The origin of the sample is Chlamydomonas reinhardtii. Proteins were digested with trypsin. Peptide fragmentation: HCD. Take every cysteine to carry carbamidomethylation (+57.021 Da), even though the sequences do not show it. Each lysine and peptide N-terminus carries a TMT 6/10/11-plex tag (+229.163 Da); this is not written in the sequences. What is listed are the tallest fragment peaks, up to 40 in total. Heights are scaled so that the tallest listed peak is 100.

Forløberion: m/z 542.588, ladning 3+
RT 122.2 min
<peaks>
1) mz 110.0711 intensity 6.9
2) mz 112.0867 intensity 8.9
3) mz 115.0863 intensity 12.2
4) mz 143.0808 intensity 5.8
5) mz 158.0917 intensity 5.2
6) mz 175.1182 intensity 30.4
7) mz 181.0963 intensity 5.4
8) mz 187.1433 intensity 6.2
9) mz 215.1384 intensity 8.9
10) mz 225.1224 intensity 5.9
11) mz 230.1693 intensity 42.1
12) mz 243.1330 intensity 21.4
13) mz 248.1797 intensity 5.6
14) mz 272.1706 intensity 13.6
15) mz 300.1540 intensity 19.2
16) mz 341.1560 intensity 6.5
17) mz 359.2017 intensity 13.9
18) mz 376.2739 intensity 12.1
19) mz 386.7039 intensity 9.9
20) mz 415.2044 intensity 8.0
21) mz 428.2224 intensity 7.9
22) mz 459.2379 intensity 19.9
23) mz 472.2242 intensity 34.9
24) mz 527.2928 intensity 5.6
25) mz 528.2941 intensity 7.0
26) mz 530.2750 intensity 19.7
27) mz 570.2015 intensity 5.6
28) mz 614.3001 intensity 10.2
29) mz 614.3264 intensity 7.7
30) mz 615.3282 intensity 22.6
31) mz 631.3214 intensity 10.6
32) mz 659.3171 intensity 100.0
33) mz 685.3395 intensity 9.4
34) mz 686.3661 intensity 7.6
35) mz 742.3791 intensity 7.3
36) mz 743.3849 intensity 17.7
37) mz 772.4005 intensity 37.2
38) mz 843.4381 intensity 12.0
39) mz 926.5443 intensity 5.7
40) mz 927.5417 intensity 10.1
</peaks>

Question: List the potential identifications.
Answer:
  NDAELAAAAGGNS(ph)R (very high)

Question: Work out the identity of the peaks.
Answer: b4 (659.3171) | cleaved tag (230.1693) | b5 (772.4005) | y5-H3PO4 (472.2242) | y1 (175.1182) | int(EL) (243.1330) | b2 (459.2379) | b3 (530.2750) | int(AA-CO) (115.0863) | b6 (843.4381) | a4 (631.3214) | y7-H3PO4 (614.3001) | y8-H3PO4 (685.3395) | immonium R-NH3 (112.0867) | int(EL-CO) (215.1384) | y4-H3PO4 (415.2044) | int(EL-H2O) (225.1224) | int(AA) (143.0808) | y5 (570.2015) | y1-NH3 (158.0917)

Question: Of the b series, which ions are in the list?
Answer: b2, b3, b4, b5 and b6.

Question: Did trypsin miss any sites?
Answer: It has none.

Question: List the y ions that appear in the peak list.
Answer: y1 and y5.

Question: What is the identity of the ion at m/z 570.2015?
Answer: Identity of m/z 570.2015: y5 - the last 5 residues (GGNSR), charge 1+.